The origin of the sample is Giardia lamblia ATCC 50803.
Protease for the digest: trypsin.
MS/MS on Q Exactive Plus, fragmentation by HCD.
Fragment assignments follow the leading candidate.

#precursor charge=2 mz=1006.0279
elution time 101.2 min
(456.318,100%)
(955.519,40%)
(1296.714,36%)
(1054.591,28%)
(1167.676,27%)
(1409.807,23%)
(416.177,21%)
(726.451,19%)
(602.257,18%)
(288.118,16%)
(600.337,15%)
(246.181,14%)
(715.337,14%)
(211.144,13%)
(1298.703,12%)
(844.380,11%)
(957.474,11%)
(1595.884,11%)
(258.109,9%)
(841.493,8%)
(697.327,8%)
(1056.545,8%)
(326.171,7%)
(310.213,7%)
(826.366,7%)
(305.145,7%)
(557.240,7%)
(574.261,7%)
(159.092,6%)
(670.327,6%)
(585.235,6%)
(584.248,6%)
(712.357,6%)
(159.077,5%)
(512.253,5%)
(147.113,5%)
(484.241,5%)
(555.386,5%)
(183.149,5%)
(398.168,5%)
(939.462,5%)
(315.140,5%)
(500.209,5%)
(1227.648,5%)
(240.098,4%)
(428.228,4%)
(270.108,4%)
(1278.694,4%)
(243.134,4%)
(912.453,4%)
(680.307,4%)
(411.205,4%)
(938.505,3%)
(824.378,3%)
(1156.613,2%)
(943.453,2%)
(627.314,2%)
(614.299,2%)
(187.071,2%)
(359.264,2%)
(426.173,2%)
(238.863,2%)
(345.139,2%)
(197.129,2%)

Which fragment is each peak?
y1+ (147.11), b2+ (159.08), imm. W (159.09), int. PL-CO (183.15), int. VP (197.13), int. PL (211.14), int. EQ-H2O (240.10), int. LE (243.13), y2+ (246.18), int. EQ (258.11), b3-H2O+ (270.11), b3+ (288.12), int. VPL (310.21), y3+ (359.26), b4-H2O+ (398.17), b4+ (416.18), int. QWL (428.23), y4+ (456.32), y5+ (555.39), a5+ (574.26), b5-H2O+ (584.25), b5-NH3+ (585.24), b5+ (602.26), b6-H2O+ (697.33), b6+ (715.34), y7+ (726.45), b7-H2O+ (826.37), b7+ (844.38), y9-NH3+ (938.51), b8-H2O+ (939.46), y9+ (955.52), b8+ (957.47), y10+ (1054.59), b9+ (1056.55), y11+ (1167.68), y12-H2O+ (1278.69), y12+ (1296.71), y13+ (1409.81), y14+ (1595.88)

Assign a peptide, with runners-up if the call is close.
TGEQWLELVNDGNVPLVK
Reliability: almost certain, 99%
Probably mixed in: GESPIDIAASLGGEIPQEVK, charge 2, m/z 1005.52; its peaks: b2+ (187.07), b5+ (484.24), y5+ (600.34), y11+ (1156.61), y13+ (1298.70)